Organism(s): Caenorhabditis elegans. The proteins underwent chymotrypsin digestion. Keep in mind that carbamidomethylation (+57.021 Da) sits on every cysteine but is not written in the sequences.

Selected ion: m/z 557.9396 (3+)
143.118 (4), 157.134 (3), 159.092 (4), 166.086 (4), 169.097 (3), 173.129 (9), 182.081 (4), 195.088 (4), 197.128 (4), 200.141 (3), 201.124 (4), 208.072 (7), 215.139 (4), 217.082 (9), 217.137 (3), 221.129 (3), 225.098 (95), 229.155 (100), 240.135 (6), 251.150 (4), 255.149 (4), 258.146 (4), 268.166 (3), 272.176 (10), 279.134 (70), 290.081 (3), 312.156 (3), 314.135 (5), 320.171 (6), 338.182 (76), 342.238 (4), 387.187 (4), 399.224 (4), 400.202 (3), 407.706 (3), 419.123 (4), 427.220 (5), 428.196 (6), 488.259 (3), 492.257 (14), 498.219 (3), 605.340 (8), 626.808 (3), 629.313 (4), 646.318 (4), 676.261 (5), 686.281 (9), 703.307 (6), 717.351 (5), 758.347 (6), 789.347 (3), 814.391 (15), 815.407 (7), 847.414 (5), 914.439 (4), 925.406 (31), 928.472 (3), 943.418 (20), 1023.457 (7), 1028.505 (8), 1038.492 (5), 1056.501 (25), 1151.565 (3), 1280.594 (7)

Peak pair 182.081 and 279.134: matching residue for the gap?
Measured gap 97.053 versus residue mass 97.053: a match to proline (P).

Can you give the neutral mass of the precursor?
The neutral mass is 1670.797 Da, from (m/z − 1.00728) × 3.

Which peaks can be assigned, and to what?
182.081,y1
279.134,y2
225.098,b2
338.182,b3
492.257,b5
605.340,b6
1023.457,b9
1280.594,b11
320.171,b3-H2O
240.135,int(EK-H2O)
251.150,int(HI)
258.146,int(EK)
268.166,int(IPG)
290.081,int(CE)
387.187,int(EEK)
419.123,int(CEE)
428.196,int(PGIC)
686.281,int(PGICEE)

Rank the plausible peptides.
  SHIPGICEEKEIPY 99%

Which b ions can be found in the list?
b2, b3, b5, b6, b9 and b11.